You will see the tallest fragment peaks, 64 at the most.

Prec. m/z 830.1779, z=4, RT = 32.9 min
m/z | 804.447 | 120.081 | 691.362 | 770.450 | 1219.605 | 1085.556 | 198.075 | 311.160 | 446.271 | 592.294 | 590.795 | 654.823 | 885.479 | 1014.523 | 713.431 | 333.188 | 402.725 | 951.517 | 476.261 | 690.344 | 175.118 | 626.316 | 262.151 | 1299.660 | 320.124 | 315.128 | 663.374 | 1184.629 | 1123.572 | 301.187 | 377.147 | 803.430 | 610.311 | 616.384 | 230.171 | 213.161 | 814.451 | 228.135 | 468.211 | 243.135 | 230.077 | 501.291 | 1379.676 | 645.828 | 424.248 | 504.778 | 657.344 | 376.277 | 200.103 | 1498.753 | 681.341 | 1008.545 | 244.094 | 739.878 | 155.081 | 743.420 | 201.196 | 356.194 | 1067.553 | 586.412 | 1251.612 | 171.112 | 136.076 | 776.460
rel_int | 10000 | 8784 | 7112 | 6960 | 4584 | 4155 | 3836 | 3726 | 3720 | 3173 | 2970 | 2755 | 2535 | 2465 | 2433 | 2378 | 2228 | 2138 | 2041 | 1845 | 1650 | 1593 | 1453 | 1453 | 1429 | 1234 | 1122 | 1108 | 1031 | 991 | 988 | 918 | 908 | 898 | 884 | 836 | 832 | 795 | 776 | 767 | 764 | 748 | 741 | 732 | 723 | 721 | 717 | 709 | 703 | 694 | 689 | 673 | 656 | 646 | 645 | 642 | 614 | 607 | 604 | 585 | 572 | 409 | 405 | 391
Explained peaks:
* 175.118 = y1
* 262.151 = y2
* 333.188 = y3
* 446.271 = y4
* 616.384 = y6
* 713.431 = y7
* 770.450 = y8
* 885.479 = y9
* 1014.523 = y10
* 1085.556 = y11
* 1184.629 = y12
* 1299.660 = y13
* 1498.753 = y15
* 592.294 = b3
* 691.362 = b4
* 804.447 = b5
* 951.517 = b6
* 1008.545 = b7
* 1123.572 = b8
* 1251.612 = b10
* 1379.676 = b12
* 1067.553 = y11-H2O
* 663.374 = a4
* 155.081 = int. GP
* 171.112 = int. AV
* 200.103 = int. AQ
* 213.161 = int. VL
* 228.135 = int. GAV
* 230.077 = int. GDG
* 243.135 = int. LE
* 244.094 = int. QD
* 315.128 = int. AQD
* 320.124 = int. FGD
* 377.147 = int. FGDG
* 120.081 = immonium F
* 230.171 = whole tag
Peptide: (tmt)-TTC(cam)VLFGDGAGAVVLEAQDVAEDGPGILASR
Assignment confidence: 99%
Modifications: a TMT 6/10/11-plex tag on the N-terminus and carbamidomethylation on C3; Calculated monoisotopic mass: 3316.6812 Da; Cleavages seen: 21 of 30; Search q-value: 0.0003

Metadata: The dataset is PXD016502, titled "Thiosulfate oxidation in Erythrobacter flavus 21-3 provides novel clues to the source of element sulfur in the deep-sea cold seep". The sample comes from Qipengyuania flava. The study asks how the cold-seep bacterium Erythrobacter flavus 21-3, which lacks the Sox complex, oxidises thiosulfate and makes zero-valent sulfur. TMT proteomics compared cells grown in 2216E medium with or without 40 mM thiosulfate, harvested at 18 h and 36 h, in three biological replicates. Candidate genes were then tested with knockout mutants. Recorded for this sample: strain: 21-3; genome: CP032228; material: cells; genotype: wild type; medium: 2216E marine broth in artificial seawater. The peptides come from proteins digested with trypsin. MS instrument: Q Exactive Plus | fragmentation: HCD.